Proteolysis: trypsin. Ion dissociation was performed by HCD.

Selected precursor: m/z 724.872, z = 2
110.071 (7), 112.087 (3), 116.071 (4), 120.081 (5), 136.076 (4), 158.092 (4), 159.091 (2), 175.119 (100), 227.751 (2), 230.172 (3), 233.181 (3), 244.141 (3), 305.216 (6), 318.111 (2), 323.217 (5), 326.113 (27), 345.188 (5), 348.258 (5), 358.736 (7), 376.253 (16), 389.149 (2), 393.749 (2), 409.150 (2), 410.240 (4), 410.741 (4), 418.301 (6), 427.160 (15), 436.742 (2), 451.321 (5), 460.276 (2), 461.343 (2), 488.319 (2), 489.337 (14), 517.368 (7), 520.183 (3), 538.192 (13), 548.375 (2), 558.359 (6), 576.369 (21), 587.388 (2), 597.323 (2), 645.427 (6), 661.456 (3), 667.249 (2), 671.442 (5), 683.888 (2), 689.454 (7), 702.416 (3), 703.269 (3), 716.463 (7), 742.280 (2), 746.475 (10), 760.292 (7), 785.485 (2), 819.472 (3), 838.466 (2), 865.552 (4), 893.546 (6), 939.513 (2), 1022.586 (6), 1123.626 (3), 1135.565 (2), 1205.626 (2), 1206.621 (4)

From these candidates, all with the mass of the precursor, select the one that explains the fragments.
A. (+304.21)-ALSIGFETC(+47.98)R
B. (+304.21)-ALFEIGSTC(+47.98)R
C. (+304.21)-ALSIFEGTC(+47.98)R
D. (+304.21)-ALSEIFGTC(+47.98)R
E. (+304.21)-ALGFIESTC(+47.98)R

Candidate A. Matched b and y ions stand at 13 for A, 7 for B, 10 for C, 8 for D and 7 for E.

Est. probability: 90%
Assignments:
175.119	y1
326.113	y2
576.369	b3
376.253	b1
427.160	y3
489.337	b2
538.192	y4-H2O
746.475	b5
760.292	y6
689.454	b4
893.546	b6
305.216	tag ion
558.359	b3-H2O
1022.586	b7
120.081	Imm-F
348.258	a1
671.442	b4-H2O
158.092	y1-NH3
865.552	a6
661.456	a4
1123.626	b8
703.269	y5
112.087	Imm-R-NH3
548.375	a3
409.150	y3-H2O
742.280	y6-H2O
461.343	a2